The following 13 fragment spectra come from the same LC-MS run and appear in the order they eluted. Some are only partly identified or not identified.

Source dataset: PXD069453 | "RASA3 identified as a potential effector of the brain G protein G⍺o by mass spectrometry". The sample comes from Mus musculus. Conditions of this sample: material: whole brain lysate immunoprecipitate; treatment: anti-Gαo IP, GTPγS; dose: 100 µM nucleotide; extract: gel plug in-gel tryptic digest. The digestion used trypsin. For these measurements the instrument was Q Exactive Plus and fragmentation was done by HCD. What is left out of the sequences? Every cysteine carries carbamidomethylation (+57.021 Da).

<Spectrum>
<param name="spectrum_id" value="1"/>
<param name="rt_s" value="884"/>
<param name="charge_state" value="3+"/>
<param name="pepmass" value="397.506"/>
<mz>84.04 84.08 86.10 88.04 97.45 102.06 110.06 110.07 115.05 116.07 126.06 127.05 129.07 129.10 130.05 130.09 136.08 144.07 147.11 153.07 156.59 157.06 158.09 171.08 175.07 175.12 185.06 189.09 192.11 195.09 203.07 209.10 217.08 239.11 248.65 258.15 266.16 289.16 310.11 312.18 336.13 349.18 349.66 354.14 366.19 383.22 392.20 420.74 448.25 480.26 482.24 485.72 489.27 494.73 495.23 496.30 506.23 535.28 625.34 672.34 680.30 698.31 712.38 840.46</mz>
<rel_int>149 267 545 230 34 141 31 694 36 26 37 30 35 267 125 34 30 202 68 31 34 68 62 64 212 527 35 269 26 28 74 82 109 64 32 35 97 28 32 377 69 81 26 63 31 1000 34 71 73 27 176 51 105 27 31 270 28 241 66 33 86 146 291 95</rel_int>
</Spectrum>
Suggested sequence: DSGSDGHSVSSR, probability 99%
Modified residues: none
Molecular formula: C44H71N17O22
Precursor neutral mass: 1189.496 Da
Stretches of unproven order: D1-S2, G3-G6
What each peak is: 175.12 [y1 +R], 349.18 [y3 +SS], 448.25 [y4 +V], 535.28 [y5 +S], 672.34 [y6 +H], 494.73 [y10(2+)], 203.07 [b2 +DS], 158.09 [y1-17], 485.72 [y10-18(2+)], 185.06 [b2-18], 88.04 [a1], 175.07 [a2], 310.11 [DGH internal], 110.07 [imm H], 495.23 [y10(2+) 13C]

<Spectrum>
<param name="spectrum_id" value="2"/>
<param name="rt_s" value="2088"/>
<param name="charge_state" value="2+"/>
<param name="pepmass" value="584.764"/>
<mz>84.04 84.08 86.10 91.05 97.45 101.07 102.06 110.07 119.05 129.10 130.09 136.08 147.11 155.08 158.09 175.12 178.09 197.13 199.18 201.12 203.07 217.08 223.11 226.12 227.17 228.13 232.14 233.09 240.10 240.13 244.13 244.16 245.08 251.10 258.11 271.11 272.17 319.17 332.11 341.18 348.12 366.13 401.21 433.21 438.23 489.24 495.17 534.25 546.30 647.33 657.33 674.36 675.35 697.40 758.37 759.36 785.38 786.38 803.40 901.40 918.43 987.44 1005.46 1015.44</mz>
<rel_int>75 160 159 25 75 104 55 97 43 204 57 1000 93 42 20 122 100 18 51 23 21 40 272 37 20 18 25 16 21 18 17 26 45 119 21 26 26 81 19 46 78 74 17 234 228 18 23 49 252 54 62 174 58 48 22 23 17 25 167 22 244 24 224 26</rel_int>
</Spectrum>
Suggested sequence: YSDEQLNSGR, probability 99%
Modified residues: none
Molecular formula: C47H73N15O20
Precursor neutral mass: 1167.513 Da
Stretches of unproven order: none
What each peak is: 175.12 [y1 +R], 232.14 [y2 +G], 319.17 [y3 +S], 433.21 [y4 +N], 546.30 [y5 +L], 674.36 [y6 +Q], 803.40 [y7 +E], 918.43 [y8 +D], 1005.46 [y9 +S], 251.10 [b2 +YS], 366.13 [b3 +D], 495.17 [b4 +E], 158.09 [y1-17], 657.33 [y6-17], 785.38 [y7-18], 786.38 [y7-17], 901.40 [y8-17], 987.44 [y9-18], 233.09 [b2-18], 348.12 [b3-18], 223.11 [a2], 203.07 [SD internal], 217.08 [DE-28 internal], 228.13 [LN internal], 240.10 [EQ-18 internal], 245.08 [DE internal], 258.11 [EQ internal], 84.04 [imm E-18], 86.10 [imm L/I], 101.07 [imm Q], 102.06 [imm E], 136.08 [imm Y]

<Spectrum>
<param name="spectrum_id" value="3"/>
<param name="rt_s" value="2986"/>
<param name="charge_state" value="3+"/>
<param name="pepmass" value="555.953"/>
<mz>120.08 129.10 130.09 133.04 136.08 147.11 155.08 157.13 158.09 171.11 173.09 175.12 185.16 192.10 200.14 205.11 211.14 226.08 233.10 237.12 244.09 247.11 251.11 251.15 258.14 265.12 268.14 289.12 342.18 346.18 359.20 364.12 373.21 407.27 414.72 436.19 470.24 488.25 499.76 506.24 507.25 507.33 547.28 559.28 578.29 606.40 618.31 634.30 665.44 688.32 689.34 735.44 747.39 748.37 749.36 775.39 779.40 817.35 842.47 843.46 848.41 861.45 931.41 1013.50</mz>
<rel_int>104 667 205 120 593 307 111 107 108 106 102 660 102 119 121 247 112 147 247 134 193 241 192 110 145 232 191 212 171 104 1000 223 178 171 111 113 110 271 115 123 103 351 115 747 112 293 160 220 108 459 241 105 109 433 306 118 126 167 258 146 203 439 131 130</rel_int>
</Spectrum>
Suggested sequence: KAPPLVENEEAEPSR, probability 99%
Modified residues: none
Molecular formula: C71H116N20O26
Precursor neutral mass: 1664.837 Da
Stretches of unproven order: K1-A2, P3-L5, P13-S14
What each peak is: 175.12 [y1 +R], 359.20 [y3 +PS], 488.25 [y4 +E], 559.28 [y5 +A], 688.32 [y6 +E], 817.35 [y7 +E], 931.41 [y8 +N], 200.14 [b2 +KA], 507.33 [b5 +PPL], 606.40 [b6 +V], 735.44 [b7 +E], 158.09 [y1-17], 342.18 [y3-17], 470.24 [y4-18], 407.27 [PPLV internal]

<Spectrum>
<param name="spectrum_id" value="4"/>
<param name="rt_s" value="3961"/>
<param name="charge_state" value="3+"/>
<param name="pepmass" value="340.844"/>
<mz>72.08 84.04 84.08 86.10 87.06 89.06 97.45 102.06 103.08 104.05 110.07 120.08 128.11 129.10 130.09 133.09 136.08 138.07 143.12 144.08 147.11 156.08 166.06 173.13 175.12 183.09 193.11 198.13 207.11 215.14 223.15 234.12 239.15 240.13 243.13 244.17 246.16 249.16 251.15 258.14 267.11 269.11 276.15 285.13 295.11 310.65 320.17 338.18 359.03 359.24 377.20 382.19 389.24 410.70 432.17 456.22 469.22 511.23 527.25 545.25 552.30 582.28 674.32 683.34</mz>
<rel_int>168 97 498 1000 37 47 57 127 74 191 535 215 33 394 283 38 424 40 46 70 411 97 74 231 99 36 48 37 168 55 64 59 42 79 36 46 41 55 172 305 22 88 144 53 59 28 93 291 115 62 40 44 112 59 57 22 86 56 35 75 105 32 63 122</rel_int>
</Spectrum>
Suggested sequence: SLHMYLEK, probability 99%
Modified residues: none
Molecular formula: C46H73N11O13S
Precursor neutral mass: 1019.510 Da
Stretches of unproven order: S1-L2
What each peak is: 147.11 [y1 +K], 276.15 [y2 +E], 389.24 [y3 +L], 552.30 [y4 +Y], 683.34 [y5 +M], 410.70 [y6(2+) +H], 338.18 [b3 +SLH], 469.22 [b4 +M], 129.10 [y1-18], 130.09 [y1-17], 258.14 [y2-18], 320.17 [b3-18], 173.13 [a2], 215.14 [LE-28 internal], 223.15 [LH-28 internal], 243.13 [LE internal], 251.15 [LH internal], 267.11 [MY-28 internal], 269.11 [HM internal], 295.11 [MY internal], 382.19 [LHM internal], 432.17 [HMY internal], 545.25 [LHMY internal], 84.04 [imm E-18], 84.08 [imm K-17], 86.10 [imm L/I], 102.06 [imm E], 104.05 [imm M], 110.07 [imm H], 136.08 [imm Y]

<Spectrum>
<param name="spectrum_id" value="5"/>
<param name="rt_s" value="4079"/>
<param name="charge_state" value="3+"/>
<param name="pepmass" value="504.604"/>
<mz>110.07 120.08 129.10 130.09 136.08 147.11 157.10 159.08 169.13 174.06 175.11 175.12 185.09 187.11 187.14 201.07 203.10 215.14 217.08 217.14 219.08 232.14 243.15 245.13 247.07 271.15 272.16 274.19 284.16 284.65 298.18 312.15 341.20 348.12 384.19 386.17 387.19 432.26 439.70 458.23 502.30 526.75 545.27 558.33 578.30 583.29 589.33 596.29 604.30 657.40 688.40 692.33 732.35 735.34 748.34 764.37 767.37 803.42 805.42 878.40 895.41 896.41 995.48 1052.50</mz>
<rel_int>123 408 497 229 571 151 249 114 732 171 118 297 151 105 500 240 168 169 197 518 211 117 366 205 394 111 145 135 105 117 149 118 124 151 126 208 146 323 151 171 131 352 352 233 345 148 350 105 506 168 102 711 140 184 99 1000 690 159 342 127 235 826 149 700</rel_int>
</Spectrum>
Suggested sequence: GKHCILDVSGNAIK, probability 90%
Modified residues: only the fixed ones
Molecular formula: C64H110N20O20S
Precursor neutral mass: 1510.790 Da
Stretches of unproven order: G1-I5, G10-I13
What each peak is: 147.11 [y1 +K], 502.30 [y5], 589.33 [y6 +S], 688.40 [y7 +V], 803.42 [y8 +D], 596.29 [b5], 129.10 [y1-18], 130.09 [y1-17], 110.07 [imm H]

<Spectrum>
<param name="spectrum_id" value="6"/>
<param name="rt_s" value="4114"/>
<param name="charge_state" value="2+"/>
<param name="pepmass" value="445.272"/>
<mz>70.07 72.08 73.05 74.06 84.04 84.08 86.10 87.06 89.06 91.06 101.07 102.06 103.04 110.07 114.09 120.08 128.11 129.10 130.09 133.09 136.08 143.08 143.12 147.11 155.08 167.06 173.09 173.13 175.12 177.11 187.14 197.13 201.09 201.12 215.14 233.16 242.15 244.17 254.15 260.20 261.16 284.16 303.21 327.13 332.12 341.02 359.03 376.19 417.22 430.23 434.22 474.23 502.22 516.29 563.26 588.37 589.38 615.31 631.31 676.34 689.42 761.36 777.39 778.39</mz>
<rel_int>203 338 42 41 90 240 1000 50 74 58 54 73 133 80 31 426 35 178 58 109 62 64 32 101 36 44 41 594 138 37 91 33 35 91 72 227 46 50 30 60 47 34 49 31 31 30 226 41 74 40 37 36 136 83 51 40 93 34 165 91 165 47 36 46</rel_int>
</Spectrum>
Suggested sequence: VTTEAKLK, probability 60%
Precursor neutral mass: 888.529 Da
What each peak is: 147.11 [y1 +K], 260.20 [y2 +L], 588.37 [y5 +EAK], 689.42 [y6 +T], 201.12 [b2 +VT], 129.10 [y1-18], 130.09 [y1-17], 284.16 [b3-18], 173.13 [a2], 430.23 [TEAK internal], 72.08 [imm V], 74.06 [imm T], 84.04 [imm E-18], 84.08 [imm K-17], 86.10 [imm L/I], 102.06 [imm E]
Probably mixed in: LFDVGGQR, charge 2, m/z 446.24; its peaks: 175.12 [y1], 261.16 [b2], 376.19 [b3], 417.22 [y4], 516.29 [y5], 631.31 [y6], 778.39 [y7]

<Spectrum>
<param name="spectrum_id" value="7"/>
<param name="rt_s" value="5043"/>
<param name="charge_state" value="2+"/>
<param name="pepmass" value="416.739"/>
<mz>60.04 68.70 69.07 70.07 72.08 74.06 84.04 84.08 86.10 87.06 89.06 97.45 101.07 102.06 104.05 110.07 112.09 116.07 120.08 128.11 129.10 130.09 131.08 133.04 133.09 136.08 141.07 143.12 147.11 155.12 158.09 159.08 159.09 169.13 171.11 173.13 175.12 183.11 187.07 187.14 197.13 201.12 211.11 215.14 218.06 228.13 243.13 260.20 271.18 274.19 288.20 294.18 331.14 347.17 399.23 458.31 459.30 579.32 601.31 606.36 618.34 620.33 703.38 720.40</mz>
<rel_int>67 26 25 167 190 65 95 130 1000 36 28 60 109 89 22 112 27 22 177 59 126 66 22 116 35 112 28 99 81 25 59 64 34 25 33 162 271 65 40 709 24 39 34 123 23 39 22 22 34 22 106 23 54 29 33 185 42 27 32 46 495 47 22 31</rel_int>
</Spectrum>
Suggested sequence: TLCGLLR, probability 98%
Modified residues: only the fixed ones
Molecular formula: C35H65N11O10S
Precursor neutral mass: 831.463 Da
Stretches of unproven order: T1-L2, G4-L5
What each peak is: 175.12 [y1 +R], 288.20 [y2 +L], 458.31 [y4 +GL], 618.34 [y5 +C], 215.14 [b2 +TL], 158.09 [y1-17], 271.18 [y2-17], 601.31 [y5-17], 197.13 [b2-18], 74.06 [a1], 187.14 [a2], 347.17 [a3], 143.12 [GL-28 internal], 171.11 [GL internal], 218.06 [CG internal], 331.14 [LCG internal], 86.10 [imm L/I], 112.09 [imm R-17], 133.04 [imm C(cam)]

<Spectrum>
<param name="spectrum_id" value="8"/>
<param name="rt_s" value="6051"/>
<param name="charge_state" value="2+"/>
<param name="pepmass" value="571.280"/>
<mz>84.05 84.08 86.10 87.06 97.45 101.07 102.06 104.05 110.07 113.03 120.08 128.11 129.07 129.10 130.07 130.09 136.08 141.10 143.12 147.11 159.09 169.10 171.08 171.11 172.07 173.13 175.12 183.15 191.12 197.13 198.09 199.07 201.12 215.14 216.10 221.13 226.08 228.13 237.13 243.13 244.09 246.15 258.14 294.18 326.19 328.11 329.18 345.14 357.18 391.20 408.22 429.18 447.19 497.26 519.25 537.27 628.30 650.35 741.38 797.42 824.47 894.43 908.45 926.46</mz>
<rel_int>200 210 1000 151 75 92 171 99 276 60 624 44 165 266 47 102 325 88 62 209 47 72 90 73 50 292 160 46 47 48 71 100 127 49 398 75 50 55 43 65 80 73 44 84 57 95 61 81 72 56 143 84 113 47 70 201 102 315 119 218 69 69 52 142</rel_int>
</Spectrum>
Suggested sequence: TNEFLENFK, probability 99%
Modified residues: none
Molecular formula: C52H76N12O17
Precursor neutral mass: 1140.545 Da
Stretches of unproven order: T1-N2
What each peak is: 147.11 [y1 +K], 294.18 [y2 +F], 408.22 [y3 +N], 537.27 [y4 +E], 650.35 [y5 +L], 797.42 [y6 +F], 926.46 [y7 +E], 216.10 [b2 +TN], 345.14 [b3 +E], 129.10 [y1-18], 130.09 [y1-17], 391.20 [y3-17], 519.25 [y4-18], 908.45 [y7-18], 198.09 [b2-18], 199.07 [b2-17], 328.11 [b3-17], 215.14 [LE-28 internal], 226.08 [NE-18 internal], 243.13 [LE internal], 244.09 [NE internal], 357.18 [LEN internal], 84.05 [imm E-18], 84.08 [imm K-17], 86.10 [imm L/I], 87.06 [imm N], 102.06 [imm E], 120.08 [imm F]

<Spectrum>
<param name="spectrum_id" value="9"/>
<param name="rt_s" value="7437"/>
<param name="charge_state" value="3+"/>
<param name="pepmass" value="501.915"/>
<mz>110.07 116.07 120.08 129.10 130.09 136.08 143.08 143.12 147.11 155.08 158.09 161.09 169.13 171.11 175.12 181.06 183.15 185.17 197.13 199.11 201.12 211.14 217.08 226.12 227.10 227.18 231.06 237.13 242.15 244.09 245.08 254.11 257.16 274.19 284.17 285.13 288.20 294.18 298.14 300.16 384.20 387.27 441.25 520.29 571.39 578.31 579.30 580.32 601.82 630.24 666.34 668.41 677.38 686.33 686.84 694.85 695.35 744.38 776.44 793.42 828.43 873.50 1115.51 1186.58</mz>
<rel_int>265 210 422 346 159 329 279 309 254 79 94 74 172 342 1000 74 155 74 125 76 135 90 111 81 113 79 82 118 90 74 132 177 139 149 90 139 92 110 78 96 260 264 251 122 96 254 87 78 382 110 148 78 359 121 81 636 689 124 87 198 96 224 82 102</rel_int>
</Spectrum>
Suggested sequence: EVAPDFELDAELR, probability 90%
Modified residues: none
Molecular formula: C66H102N16O24
Precursor neutral mass: 1502.723 Da
Stretches of unproven order: E1-A3, P4-E11
What each peak is: 175.12 [y1 +R], 288.20 [y2 +L], 300.16 [b3 +EVA], 158.09 [y1-17], 1186.58 [y10-18], 201.12 [a2], 120.08 [imm F]

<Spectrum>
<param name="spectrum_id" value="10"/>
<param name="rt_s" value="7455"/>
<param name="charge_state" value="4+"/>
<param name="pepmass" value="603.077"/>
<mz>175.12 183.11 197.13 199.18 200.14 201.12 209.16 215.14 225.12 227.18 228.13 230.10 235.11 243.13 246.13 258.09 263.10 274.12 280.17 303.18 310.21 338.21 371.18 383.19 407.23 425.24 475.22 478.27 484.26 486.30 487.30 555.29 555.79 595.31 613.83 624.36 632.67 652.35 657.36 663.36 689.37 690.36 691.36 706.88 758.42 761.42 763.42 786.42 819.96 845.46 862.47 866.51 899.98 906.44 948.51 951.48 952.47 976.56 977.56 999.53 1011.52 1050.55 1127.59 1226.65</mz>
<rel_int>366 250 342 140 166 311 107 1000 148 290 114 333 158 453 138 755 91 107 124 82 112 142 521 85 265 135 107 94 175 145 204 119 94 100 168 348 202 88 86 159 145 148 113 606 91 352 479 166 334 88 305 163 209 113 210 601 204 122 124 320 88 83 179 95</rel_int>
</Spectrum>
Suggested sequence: ELISAPCLISVVQHTHHAIQR, probability 99%
Modified residues: only the fixed ones
Molecular formula: C105H173N33O30S
Precursor neutral mass: 2408.279 Da
Stretches of unproven order: E1-L2, I3-A5, V12-Q13, A18-I19
What each peak is: 175.12 [y1 +R], 303.18 [y2 +Q], 487.30 [y4 +AI], 624.36 [y5 +H], 761.42 [y6 +H], 862.47 [y7 +T], 999.53 [y8 +H], 1226.65 [y10 +VQ], 613.83 [y10(2+)], 663.36 [y11(2+) +V], 706.88 [y12(2+) +S], 763.42 [y13(2+) +I], 819.96 [y14(2+) +L], 899.98 [y15(2+) +C], 948.51 [y16(2+) +P], 632.67 [y16(3+)], 243.13 [b2 +EL], 555.29 [y9-18(2+)], 555.79 [y9-17(2+)], 225.12 [b2-18], 338.21 [b3-18], 425.24 [b4-18], 215.14 [a2], 183.11 [IS-18 internal], 199.18 [LI-28 internal], 200.14 [VQ-28 internal], 201.12 [IS internal], 227.18 [LI internal], 228.13 [VQ internal], 230.10 [PC-28 internal], 246.13 [CL-28 internal], 258.09 [PC internal], 274.12 [CL internal], 371.18 [PCL internal], 484.26 [PCLI internal]

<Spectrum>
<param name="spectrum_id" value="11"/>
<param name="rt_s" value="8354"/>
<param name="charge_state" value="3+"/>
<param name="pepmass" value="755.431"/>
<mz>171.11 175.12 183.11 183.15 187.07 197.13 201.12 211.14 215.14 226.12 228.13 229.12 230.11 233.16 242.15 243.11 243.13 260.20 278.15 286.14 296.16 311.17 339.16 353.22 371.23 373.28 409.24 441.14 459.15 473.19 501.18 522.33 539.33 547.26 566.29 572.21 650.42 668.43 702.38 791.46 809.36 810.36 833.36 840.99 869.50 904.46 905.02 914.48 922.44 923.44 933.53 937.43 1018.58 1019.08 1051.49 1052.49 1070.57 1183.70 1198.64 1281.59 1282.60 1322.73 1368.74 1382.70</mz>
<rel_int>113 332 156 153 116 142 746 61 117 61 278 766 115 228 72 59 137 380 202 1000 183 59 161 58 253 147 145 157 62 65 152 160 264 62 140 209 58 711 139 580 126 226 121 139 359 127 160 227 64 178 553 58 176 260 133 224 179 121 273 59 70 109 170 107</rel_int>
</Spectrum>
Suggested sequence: VEGLGAGVGGAGRPFGLTPPTILK, probability 99%
Modified residues: none
Molecular formula: C103H170N28O29
Precursor neutral mass: 2263.271 Da
Stretches of unproven order: V1-E2, G9-R13, P14-G16, L17-T18, P19-T21, L23-K24
What each peak is: 260.20 [y2 +LK], 373.28 [y3 +I], 668.43 [y6 +PPT], 1183.70 [y11], 791.46 [y16(2+)], 840.99 [y17(2+) +V], 869.50 [y18(2+) +G], 905.02 [y19(2+) +A], 933.53 [y20(2+) +G], 1018.58 [y22(2+) +GL], 229.12 [b2 +VE], 286.14 [b3 +G], 1382.70 [b16], 650.42 [y6-18], 566.29 [b7-18], 201.12 [a2], 171.11 [GL internal], 187.07 [EG internal], 197.13 [LT-18 internal], 215.14 [LT internal], 228.13 [GLG internal], 242.15 [LGA internal], 243.11 [GGAG internal], 278.15 [TPP-18 internal], 296.16 [TPP internal], 409.24 [LTPP internal], 522.33 [PPTIL internal], 1019.08 [y22(2+) 13C]

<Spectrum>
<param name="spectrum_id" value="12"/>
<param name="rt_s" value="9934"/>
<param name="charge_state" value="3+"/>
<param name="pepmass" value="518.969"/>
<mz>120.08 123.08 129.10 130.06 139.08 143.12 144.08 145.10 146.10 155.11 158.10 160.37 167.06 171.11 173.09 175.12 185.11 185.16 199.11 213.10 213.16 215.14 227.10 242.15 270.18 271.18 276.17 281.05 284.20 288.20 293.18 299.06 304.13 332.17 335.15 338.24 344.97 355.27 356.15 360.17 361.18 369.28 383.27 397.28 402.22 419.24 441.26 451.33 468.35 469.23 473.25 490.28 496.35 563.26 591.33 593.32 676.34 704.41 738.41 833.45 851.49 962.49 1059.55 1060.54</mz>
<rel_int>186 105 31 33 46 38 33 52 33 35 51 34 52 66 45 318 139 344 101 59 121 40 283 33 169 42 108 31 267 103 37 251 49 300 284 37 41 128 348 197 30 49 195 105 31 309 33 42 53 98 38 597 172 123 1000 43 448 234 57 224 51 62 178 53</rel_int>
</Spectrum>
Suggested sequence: VLGLLPEEITAMLR, probability 99%
Modified residues: none
Molecular formula: C70H123N17O20S
Precursor neutral mass: 1553.885 Da
Stretches of unproven order: V1-L2
What each peak is: 175.12 [y1 +R], 288.20 [y2 +L], 419.24 [y3 +M], 490.28 [y4 +A], 591.33 [y5 +T], 704.41 [y6 +I], 833.45 [y7 +E], 962.49 [y8 +E], 1059.55 [y9 +P], 213.16 [b2 +VL], 270.18 [b3 +G], 383.27 [b4 +L], 496.35 [b5 +L], 851.49 [b8 +PEE], 271.18 [y2-17], 402.22 [y3-17], 473.25 [y4-17], 185.16 [a2], 355.27 [a4], 468.35 [a5], 143.12 [LG-28 internal], 145.10 [TA-28 internal], 171.11 [LG internal], 173.09 [TA internal], 199.11 [PE-28 internal], 215.14 [IT internal], 227.10 [PE internal], 284.20 [LGL internal], 304.13 [TAM internal], 356.15 [PEE internal], 397.28 [LGLL internal], 469.23 [LPEE internal]

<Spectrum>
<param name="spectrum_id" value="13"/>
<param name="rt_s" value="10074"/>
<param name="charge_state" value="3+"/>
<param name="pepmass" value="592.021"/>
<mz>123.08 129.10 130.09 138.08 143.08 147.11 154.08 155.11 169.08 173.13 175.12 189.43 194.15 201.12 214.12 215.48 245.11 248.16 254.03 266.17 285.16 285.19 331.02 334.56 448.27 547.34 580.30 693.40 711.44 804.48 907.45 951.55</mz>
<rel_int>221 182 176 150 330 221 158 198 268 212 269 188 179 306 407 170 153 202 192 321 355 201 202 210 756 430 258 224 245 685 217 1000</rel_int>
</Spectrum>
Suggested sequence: AAAVLGNLIFGSLVSITK, probability 90%
Modified residues: none
Molecular formula: C82H140N20O23
Precursor neutral mass: 1773.041 Da
Stretches of unproven order: V4-I9, G11-L13, S15-I16
What each peak is: 147.11 [y1 +K], 248.16 [y2 +T], 448.27 [y4 +SI], 547.34 [y5 +V], 804.48 [y8 +GSL], 951.55 [y9 +F], 143.08 [b2 +AA], 214.12 [b3 +A], 129.10 [y1-18], 130.09 [y1-17], 580.30 [b7-17], 693.40 [b8-17], 173.13 [SL-28 internal], 201.12 [SL internal], 285.16 [LGN internal]